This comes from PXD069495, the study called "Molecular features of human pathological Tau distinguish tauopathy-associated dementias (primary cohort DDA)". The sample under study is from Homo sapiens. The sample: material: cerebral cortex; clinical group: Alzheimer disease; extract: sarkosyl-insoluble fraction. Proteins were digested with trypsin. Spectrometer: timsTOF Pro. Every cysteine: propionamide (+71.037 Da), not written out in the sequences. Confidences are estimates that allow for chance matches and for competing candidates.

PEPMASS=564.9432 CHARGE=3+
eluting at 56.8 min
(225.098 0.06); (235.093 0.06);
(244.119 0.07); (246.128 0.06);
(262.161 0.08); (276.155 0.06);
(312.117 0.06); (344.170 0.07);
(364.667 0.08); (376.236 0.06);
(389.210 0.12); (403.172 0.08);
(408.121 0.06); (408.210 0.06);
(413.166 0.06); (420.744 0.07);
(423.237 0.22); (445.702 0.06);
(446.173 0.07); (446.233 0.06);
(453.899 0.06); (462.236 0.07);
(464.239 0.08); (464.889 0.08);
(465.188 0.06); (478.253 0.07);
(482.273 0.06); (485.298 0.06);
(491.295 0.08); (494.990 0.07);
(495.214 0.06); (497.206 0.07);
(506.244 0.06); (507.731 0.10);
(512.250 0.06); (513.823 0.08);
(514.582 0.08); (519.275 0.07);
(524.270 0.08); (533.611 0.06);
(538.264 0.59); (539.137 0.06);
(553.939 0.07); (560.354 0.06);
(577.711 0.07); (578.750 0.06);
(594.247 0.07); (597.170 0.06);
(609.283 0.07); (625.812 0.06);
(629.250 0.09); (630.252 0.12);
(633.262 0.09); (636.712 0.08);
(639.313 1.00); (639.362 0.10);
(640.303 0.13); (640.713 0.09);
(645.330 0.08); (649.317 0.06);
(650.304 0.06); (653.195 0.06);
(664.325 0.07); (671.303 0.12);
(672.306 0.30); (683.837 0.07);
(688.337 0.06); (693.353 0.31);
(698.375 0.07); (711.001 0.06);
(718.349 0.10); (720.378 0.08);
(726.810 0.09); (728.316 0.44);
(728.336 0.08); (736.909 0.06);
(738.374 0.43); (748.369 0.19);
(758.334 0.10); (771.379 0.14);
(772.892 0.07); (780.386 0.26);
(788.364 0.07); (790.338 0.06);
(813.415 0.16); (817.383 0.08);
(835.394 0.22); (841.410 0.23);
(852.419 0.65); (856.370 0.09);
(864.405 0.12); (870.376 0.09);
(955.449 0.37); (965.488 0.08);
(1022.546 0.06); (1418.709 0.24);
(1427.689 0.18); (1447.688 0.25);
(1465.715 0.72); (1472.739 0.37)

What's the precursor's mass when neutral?
1691.808 Da, which is the difference m/z − 1.00728 multiplied by 3.

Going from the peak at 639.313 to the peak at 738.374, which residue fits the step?
The observed gap, 99.061, agrees with the residue mass of valine (V), 99.068.

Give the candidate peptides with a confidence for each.
VCHLM(ox)GINVTDFTR [99%]

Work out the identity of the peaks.
246.128 a2, 364.667 b6^2, 423.237 y3, 524.270 b4, 538.264 y4, 639.313 y5, 664.325 b6-CH4SO, 671.303 b5, 720.378 y6-H2O, 728.316 b6, 738.374 y6, 788.364 y13-H2O^2, 813.415 a7, 835.394 y7-NH3, 841.410 b7, 852.419 y7, 955.449 b8, 1022.546 y9